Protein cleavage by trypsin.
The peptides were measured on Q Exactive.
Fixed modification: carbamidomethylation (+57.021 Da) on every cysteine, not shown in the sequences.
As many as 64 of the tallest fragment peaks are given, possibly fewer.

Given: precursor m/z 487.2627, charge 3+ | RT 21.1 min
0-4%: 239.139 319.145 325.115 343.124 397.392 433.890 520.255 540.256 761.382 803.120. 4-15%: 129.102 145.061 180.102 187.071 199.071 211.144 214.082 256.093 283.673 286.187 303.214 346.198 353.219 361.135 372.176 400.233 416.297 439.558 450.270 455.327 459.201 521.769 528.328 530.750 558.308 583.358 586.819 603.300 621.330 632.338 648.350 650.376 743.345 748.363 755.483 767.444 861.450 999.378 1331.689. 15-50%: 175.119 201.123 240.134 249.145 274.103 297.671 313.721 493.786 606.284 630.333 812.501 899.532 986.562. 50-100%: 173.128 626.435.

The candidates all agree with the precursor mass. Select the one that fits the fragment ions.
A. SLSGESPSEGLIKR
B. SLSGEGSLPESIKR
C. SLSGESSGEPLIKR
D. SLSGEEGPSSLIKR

Pick C, SLSGESSGEPLIKR. The number of matched b and y ions is 11 for A, 9 for B, 15 for C and 9 for D.

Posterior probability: 99%
Assigned peaks:
175.12: y1
303.21: y2
416.30: y3
626.44: y5
313.72: y5^2
755.48: y6
812.50: y7
899.53: y8
450.27: y8^2
986.56: y9
493.79: y9^2
558.31: y10^2
586.82: y11^2
630.33: y12^2
201.12: b2
286.19: y2-17
621.33: y12-18^2
173.13: a2
145.06: internal SG
187.07: internal GE
211.14: internal PL
256.09: internal SGE-18
274.10: internal SGE
361.14: internal SGES